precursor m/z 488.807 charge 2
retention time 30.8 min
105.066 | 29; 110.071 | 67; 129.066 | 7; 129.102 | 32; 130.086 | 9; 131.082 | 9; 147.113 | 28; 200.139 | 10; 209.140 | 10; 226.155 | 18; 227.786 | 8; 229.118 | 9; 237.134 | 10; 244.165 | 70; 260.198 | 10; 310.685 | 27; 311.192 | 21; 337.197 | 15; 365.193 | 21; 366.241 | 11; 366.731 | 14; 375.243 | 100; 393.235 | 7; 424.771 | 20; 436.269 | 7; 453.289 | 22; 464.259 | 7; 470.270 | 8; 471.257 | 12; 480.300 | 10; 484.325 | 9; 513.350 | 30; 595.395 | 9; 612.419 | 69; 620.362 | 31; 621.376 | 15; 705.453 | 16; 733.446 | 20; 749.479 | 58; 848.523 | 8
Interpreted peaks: 147.113 [y1 +K]; 244.165 [y2 +P]; 513.350 [y4 +RI]; 612.419 [y5 +V]; 749.479 [y6 +H]; 375.243 [y6++]; 453.289 [y8++ +GV]; 129.066 [b2 +AG]; 365.193 [b4 +VH]; 464.259 [b5 +V]; 620.362 [b6 +R]; 310.685 [b6++]; 733.446 [b7 +I]; 129.102 [y1-H2O]; 130.086 [y1-NH3]; 226.155 [y2-H2O]; 595.395 [y5-NH3]; 366.731 [y6-NH3++]; 200.139 [a3]; 337.197 [a4]; 436.269 [a5]; 705.453 [a7]; 209.140 [int VH-CO]; 237.134 [int VH]; 393.235 [int HVR]; 110.071 [imm H]
Proposed sequence: AGVHVRIPK, near certain
Elemental formula: C44H77N15O10
Calculated mass: 975.5978 Da
Backbone bonds with an ion: 8 of 8
Protein's organism: Mus musculus
Measured neutral mass: 975.599 Da
Stretches of unproven order: none

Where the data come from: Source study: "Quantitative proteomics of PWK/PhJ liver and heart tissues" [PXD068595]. The origin of the sample is Mus musculus. Sample details: strain: PWK/PhJ; material: heart. Protein cleavage by trypsin. Setup: Orbitrap Exploris 480, HCD.